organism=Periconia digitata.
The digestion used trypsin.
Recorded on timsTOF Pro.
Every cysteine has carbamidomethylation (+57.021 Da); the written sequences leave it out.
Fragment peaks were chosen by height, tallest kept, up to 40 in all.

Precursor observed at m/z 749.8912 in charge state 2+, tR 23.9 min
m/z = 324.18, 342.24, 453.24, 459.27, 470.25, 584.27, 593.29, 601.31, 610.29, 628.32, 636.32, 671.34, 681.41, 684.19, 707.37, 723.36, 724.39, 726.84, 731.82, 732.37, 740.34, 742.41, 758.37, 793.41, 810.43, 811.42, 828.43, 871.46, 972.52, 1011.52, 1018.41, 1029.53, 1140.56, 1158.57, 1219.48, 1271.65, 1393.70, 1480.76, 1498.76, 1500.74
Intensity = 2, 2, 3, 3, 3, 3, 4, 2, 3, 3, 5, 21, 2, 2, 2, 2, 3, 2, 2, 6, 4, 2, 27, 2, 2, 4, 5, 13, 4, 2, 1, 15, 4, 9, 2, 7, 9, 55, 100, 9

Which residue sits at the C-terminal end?
The residue is arginine (R).

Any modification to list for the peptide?
Nope.

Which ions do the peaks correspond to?
459.27 y4; 671.34 y6 +PD; 758.37 y7 +S; 871.46 y8 +L; 972.52 y9 +T; 1029.53 y10 +G; 1158.57 y11 +E; 1271.65 y12 +L; 636.32 y12^2+; 470.25 b4; 628.32 b6 +GT; 828.43 b8 +LS; 1011.52 y10-18; 1140.56 y11-18; 324.18 b3-17; 453.24 b4-17; 724.39 b7-17; 810.43 b8-18; 811.42 b8-17

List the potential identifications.
1. QVLEGTLSPDANVR: 99%